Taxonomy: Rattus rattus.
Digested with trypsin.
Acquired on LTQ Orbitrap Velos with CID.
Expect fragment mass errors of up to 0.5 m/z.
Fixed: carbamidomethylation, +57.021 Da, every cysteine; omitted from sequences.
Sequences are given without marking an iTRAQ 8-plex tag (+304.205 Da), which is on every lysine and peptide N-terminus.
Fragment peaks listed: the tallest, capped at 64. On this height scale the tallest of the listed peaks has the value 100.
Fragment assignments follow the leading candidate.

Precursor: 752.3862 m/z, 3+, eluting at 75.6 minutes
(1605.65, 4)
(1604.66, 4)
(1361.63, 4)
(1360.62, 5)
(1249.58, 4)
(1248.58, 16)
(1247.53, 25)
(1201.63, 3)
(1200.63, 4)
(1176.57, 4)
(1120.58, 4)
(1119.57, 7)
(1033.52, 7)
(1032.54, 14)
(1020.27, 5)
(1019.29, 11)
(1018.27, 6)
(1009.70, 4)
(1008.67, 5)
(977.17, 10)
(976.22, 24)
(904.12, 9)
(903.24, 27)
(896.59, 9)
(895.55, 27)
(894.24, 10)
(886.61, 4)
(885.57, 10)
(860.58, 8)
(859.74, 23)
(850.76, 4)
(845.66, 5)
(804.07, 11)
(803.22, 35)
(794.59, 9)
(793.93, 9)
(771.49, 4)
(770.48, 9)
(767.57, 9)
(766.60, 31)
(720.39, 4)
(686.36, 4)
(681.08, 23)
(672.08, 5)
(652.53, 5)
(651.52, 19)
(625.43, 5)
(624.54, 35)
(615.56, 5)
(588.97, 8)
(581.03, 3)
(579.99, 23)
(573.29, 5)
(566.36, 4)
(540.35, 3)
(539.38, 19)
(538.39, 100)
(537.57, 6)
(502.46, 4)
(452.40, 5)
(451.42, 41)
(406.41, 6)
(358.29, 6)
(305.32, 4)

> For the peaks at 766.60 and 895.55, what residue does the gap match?
The observed gap, 128.95, agrees with the residue mass of glutamate (E), 129.04.

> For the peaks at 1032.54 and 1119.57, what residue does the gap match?
Between the peaks lies a gap of 87.03, matching serine (S), for which the residue mass is 87.03.

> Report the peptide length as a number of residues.
Number of residues: 15.

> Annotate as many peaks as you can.
y1: 451.42
y2: 538.39
y3: 651.52
y4: 766.60
y5: 895.55
y6: 1008.67
y13 2+: 845.66
b1: 406.41
b2: 566.36
b4: 770.48
b5: 885.57
b6: 1032.54
b7: 1119.57
b8: 1176.57
b8 2+: 588.97
b9: 1247.53
b9 2+: 624.54
b10: 1360.62
b10 2+: 681.08
b12: 1604.66
b12 2+: 803.22
b13 2+: 859.74
b14 2+: 903.24
b8-H2O 2+: 579.99
b9-H2O 2+: 615.56
b10-H2O 2+: 672.08
b12-H2O 2+: 793.93
b14-H2O 2+: 894.24
y1 isotope: 452.40
y2 isotope: 539.38
y3 isotope: 652.53
y4 isotope: 767.57
b4 isotope: 771.49
b5 isotope: 886.61
y5 isotope: 896.59
y6 isotope: 1009.70
b6 isotope: 1033.52
b7 isotope: 1120.58
b9 isotope: 1248.58
b10 isotope: 1361.63
b12 isotope: 1605.65

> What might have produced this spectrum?
TCGFDFSGALEDISK - almost certain, 99%